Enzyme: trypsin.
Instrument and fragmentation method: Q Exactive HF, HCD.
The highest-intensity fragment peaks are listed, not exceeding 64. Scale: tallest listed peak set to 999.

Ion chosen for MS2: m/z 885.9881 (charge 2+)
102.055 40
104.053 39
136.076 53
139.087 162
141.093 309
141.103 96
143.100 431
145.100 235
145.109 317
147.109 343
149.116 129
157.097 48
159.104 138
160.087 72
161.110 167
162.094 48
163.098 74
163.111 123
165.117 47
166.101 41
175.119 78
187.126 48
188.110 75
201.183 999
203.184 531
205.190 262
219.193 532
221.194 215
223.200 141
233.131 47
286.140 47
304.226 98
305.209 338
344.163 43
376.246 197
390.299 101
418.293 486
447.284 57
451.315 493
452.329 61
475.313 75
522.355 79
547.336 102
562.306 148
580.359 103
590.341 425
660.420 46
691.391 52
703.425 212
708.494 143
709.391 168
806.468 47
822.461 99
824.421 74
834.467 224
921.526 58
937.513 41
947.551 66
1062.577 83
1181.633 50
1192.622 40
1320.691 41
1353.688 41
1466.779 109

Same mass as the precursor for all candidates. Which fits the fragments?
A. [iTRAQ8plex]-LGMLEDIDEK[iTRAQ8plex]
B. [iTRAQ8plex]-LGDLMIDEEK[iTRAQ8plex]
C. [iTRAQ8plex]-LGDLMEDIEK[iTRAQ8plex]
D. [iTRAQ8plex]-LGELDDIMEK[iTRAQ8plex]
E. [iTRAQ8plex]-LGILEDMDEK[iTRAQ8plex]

The answer is [iTRAQ8plex]-LGDLMIDEEK[iTRAQ8plex], option B. How many b and y ions does each candidate match? 6 for A, 14 for B, 11 for C, 6 for D and 6 for E.

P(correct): 0.99
Peaks accounted for:
y1 451.315
y2 580.359
y3 709.391
y4 824.421
y5 937.513
y7 1181.633
y9 1353.688
b1 418.293
b2 475.313
b3 590.341
b4 703.425
b5 834.467
b6 947.551
b7 1062.577
y3-H2O 691.391
a1 390.299
a5 806.468
internal GDL 286.140
imm. E 102.055
imm. M 104.053
whole tag 305.209